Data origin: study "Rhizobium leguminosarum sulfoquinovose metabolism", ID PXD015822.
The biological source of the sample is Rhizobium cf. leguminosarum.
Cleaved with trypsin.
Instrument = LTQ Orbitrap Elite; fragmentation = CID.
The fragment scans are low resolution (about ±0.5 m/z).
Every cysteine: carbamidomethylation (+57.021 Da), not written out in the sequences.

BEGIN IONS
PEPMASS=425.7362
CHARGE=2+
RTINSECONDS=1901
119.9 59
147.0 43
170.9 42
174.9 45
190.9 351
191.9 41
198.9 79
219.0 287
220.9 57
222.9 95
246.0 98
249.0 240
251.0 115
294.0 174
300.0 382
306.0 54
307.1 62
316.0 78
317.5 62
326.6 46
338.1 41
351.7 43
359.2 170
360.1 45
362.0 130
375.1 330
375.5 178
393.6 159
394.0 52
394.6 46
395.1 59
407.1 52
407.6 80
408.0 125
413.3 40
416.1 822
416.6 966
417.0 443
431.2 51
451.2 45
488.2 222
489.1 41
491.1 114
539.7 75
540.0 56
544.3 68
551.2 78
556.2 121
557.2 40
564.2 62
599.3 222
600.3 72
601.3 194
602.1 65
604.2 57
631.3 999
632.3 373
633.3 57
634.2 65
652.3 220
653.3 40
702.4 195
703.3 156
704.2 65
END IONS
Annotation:
631.3  y(5)
416.6  p-H2O^2
632.3  y(5) isotope
190.9  a(2)
219.0  b(2)
702.4  y(6)
294.0  y(2)
703.3  b(6)
556.2  b(5)
544.3  y(4)
704.2  b(6) isotope
306.0  b(3)
431.2  y(3)
147.0  y(1)
351.7  y(6)^2
557.2  b(5) isotope
Ranking: {"FASLHFK selected as M+1": 0.85, "TPTGSLFK": 0.10}
Mods: none
Chemical formula: C42H60N10O9
Bond coverage: 6 of 6
Residues whose order the peaks leave open: none